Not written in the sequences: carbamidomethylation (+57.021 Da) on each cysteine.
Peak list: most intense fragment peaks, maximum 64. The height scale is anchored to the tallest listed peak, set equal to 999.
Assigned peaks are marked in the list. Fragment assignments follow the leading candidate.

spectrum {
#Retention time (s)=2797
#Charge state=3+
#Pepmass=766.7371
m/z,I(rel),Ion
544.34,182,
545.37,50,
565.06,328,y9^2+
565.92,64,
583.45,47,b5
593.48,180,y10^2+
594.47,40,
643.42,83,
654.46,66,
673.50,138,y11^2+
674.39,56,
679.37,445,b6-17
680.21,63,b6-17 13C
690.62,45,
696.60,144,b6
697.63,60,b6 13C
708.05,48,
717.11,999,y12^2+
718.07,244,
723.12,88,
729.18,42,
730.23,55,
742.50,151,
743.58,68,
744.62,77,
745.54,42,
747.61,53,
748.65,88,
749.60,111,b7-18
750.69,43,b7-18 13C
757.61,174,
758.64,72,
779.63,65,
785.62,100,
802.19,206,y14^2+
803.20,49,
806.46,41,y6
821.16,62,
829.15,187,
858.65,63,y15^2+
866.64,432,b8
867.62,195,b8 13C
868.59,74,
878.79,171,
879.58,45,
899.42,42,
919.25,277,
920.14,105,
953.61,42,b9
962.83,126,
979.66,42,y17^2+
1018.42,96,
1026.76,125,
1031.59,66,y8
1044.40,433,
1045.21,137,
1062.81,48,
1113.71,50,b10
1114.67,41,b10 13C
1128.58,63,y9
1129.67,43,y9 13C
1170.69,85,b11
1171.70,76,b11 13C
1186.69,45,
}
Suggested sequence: LVKEIIAVSCGPPQCQETIR, 0.99
Chemical formula: C98H168N28O31S2 | Intensity explained: 50% | Bond coverage: 9 of 19 | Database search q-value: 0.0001 | Order taken from the database: L1-K3, E4-I5, A7-V8, P13-Q14, C15-R20

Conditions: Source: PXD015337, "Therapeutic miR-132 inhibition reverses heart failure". Organism of origin: Rattus norvegicus. The sample: material: neonatal rat cardiomyocytes, membrane protein fraction. enzyme=trypsin. Mass spectrometer: Orbitrap Fusion Lumos. Fragment tolerance: 0.5 m/z.